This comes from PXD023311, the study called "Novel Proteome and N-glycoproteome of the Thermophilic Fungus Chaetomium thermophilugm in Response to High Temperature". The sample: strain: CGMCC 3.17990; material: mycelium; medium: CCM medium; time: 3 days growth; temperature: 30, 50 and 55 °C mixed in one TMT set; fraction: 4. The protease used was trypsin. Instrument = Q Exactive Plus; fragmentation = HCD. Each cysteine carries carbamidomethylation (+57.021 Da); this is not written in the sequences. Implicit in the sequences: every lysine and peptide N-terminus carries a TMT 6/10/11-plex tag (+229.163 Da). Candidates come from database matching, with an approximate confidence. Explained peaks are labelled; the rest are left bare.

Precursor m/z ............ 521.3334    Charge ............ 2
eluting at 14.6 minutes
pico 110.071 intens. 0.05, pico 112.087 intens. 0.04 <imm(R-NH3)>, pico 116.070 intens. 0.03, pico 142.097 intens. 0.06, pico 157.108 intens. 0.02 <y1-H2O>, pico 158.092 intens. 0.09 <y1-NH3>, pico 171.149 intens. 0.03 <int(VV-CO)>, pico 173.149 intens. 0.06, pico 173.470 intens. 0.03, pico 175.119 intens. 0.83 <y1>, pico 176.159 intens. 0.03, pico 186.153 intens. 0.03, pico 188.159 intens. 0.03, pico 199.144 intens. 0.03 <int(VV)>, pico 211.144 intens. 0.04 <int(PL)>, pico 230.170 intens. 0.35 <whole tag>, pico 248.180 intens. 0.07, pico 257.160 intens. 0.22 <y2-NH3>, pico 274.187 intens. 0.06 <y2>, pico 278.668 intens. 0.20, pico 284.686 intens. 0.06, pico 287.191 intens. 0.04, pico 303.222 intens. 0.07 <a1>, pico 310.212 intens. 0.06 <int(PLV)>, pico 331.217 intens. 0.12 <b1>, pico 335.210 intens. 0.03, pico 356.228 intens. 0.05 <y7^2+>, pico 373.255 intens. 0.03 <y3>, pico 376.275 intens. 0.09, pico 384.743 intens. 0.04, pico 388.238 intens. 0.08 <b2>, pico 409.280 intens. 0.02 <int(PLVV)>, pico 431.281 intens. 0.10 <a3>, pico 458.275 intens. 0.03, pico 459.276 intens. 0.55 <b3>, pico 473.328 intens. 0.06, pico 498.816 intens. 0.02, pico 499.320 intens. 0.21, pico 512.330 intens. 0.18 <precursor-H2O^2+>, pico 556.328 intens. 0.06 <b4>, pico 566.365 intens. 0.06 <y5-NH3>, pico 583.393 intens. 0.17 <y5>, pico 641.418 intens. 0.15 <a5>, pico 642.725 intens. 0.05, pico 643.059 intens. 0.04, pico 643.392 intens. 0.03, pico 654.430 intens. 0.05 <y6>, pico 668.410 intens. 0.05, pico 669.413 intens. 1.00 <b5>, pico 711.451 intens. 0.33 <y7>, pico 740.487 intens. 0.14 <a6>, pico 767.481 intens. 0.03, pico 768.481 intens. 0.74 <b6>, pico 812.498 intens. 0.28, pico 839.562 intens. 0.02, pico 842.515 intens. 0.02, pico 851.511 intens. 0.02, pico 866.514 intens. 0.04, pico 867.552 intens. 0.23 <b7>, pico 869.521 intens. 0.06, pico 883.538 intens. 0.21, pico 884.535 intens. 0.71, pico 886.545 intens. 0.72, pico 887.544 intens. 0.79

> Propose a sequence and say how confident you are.
TGAPLVVR (confidence 0.99)

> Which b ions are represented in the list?
b1, b2, b3, b4, b5, b6 and b7.

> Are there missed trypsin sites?
None were missed.

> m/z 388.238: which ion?
Assignment for m/z 388.238: b2, i.e. the first 2 residues (TG), charge 1+.